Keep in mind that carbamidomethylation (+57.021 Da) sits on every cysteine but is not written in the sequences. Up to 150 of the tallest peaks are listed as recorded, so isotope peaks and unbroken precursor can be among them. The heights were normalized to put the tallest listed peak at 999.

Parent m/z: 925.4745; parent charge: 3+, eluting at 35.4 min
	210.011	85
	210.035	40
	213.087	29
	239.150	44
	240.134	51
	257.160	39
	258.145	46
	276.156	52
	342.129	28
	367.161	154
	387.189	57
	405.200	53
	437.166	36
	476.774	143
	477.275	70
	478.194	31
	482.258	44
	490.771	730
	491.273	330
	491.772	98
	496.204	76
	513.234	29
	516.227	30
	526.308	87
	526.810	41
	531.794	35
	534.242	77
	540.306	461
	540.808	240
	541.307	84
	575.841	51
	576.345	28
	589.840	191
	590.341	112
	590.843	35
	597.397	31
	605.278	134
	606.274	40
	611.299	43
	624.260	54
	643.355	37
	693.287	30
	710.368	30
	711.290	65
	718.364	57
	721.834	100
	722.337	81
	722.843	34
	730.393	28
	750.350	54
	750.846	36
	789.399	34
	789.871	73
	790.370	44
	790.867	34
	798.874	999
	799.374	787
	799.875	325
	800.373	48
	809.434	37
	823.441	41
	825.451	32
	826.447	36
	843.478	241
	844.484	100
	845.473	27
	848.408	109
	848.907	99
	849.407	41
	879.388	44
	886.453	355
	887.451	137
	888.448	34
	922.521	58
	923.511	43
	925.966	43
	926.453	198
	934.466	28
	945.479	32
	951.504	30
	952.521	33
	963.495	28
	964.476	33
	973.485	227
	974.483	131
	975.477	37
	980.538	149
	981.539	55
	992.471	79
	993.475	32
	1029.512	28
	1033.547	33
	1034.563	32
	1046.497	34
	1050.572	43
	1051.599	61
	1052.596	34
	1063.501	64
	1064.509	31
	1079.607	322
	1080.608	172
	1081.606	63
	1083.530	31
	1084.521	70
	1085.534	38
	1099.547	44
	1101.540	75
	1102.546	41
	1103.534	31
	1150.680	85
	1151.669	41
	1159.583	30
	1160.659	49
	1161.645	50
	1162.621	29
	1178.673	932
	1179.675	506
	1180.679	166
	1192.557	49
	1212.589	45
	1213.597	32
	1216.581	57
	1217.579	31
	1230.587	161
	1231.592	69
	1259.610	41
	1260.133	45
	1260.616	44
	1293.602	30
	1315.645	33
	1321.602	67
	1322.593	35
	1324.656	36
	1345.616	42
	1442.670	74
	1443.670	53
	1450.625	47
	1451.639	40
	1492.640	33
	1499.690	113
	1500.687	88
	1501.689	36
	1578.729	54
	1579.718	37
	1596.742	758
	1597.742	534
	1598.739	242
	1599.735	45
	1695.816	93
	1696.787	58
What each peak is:
213.087 → int. PD
239.150 → b(2)-H2O
240.134 → b(2)-NH3
257.160 → b(2)
258.145 → y(2)-H2O
276.156 → y(2)
342.129 → int. PDE
367.161 → int. PGPD
387.189 → y(3)-H2O
405.200 → y(3)
482.258 → b(8)-NH3^2
490.771 → b(8)^2
491.273 → b(8)^2 13C
491.772 → b(8)^2 13C2
496.204 → int. PGPDE
516.227 → y(4)-H2O
531.794 → b(9)-NH3^2
534.242 → y(4)
540.306 → b(9)^2
540.808 → b(9)^2 13C
541.307 → b(9)^2 13C2
589.840 → b(10)^2
590.341 → b(10)^2 13C
590.843 → b(10)^2 13C2
605.278 → y(5)
624.260 → int. PGPDEQ
643.355 → b(5)
718.364 → y(6)
721.834 → y(13)^2
722.337 → y(13)^2 13C
722.843 → y(13)^2 13C2
730.393 → b(6)
750.350 → y(14)^2
750.846 → y(14)^2 13C
789.399 → y(7)
789.871 → y(15)-H2O^2
790.370 → y(15)-H2O^2 13C
790.867 → y(15)-H2O^2 13C2
798.874 → y(15)^2
799.374 → y(15)^2 13C
799.875 → y(15)^2 13C2
800.373 → y(15)^2 13C3
826.447 → b(7)-NH3
843.478 → b(7)
844.484 → b(7) 13C
848.408 → y(16)^2
848.907 → y(16)^2 13C
849.407 → y(16)^2 13C2
886.453 → y(8)
887.451 → y(8) 13C
888.448 → y(8) 13C2
973.485 → y(9)
974.483 → y(9) 13C
980.538 → b(8)
981.539 → b(8) 13C
1079.607 → b(9)
1080.608 → b(9) 13C
1081.606 → b(9) 13C2
1083.530 → y(10)-H2O
1084.521 → y(10)-NH3
1085.534 → y(10)-NH3 13C
1101.540 → y(10)
1102.546 → y(10) 13C
1150.680 → a(10)
1160.659 → b(10)-H2O
1161.645 → b(10)-NH3
1178.673 → b(10)
1179.675 → b(10) 13C
1180.679 → b(10) 13C2
1230.587 → y(11)
1231.592 → y(11) 13C
1345.616 → y(12)
1442.670 → y(13)
1443.670 → y(13) 13C
1499.690 → y(14)
1500.687 → y(14) 13C
1501.689 → y(14) 13C2
1578.729 → y(15)-H2O
1596.742 → y(15)
1597.742 → y(15) 13C
1598.739 → y(15) 13C2
1599.735 → y(15) 13C3
1695.816 → y(16)
Suggested sequence: KQLCLSLHVVPGPDEQSPALAEEEK [very high, 99%]
Mods: only the fixed ones | Calculated monoisotopic mass: 2773.3956 Da | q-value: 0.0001 | Taxon: Toxoplasma gondii | Neutral mass: 2773.402 Da | Order taken from the database: K1-Q2, L3-L5, E24-K25

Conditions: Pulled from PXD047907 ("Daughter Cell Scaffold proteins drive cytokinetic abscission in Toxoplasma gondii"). Material from Toxoplasma gondii GT1 was analysed. The study characterises Daughter Cell Scaffold proteins (DCS1, DCS2, PP2A-B2/DCS3) needed for cytokinetic abscission in Toxoplasma gondii tachyzoites. HA-tagged auxin-degradable strains and the parental Tir1 strain were used in anti-HA co-immunoprecipitations, with input and bound fractions analysed by mass spectrometry to find interacting partners. Conditions of this sample: material: tachyzoites. Proteins were proteolysed with trypsin. What were the spectra measured on? Q Exactive.